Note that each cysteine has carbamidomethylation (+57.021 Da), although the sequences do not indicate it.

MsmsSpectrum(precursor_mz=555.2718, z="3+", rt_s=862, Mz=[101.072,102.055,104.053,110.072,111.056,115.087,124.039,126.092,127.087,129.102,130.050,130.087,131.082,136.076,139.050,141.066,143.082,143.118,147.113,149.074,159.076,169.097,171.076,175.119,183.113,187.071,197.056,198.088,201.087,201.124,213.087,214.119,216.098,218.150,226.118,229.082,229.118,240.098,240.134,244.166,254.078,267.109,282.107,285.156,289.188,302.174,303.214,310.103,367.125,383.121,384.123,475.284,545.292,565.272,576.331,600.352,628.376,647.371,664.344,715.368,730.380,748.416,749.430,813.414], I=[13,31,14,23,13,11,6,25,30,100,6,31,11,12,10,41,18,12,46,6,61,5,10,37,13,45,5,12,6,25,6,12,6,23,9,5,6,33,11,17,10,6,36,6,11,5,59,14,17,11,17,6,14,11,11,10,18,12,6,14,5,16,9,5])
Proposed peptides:
* GEEVEDEKTATSVAAK 0.99
Modifications: none; Formula: C68H114N18O30; Monoisotopic mass: 1662.7948 Da; Precursor mass error: -0.8 ppm; Share of listed intensity explained: 37%; Cleavages seen: 8 of 15; Protein: proline--tRNA ligase (PTTT1_LOCUS33658, A0A8J9SD22); Order not fixed by the main ion series: G1-E2, E3-K8, S12-V13
Fragment annotation:
m/z 102.055: immonium E
m/z 129.102: y1-H2O
m/z 130.087: y1-NH3
m/z 147.113: y1
m/z 159.076: a2
m/z 187.071: b2
m/z 201.124: y2-NH3
m/z 218.150: y2
m/z 289.188: y3
m/z 475.284: y5
m/z 576.331: y6
m/z 647.371: y7
m/z 730.380: y14-H2O++
m/z 748.416: y8

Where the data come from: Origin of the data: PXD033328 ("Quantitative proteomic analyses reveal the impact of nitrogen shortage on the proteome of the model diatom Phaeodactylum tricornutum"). Species of origin: Phaeodactylum tricornutum. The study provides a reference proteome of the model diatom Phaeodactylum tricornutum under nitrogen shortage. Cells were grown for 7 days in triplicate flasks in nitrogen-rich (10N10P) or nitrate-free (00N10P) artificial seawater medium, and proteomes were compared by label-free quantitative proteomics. Digested with trypsin. Mass spectrometer: Q Exactive HF. Fragmentation method: HCD.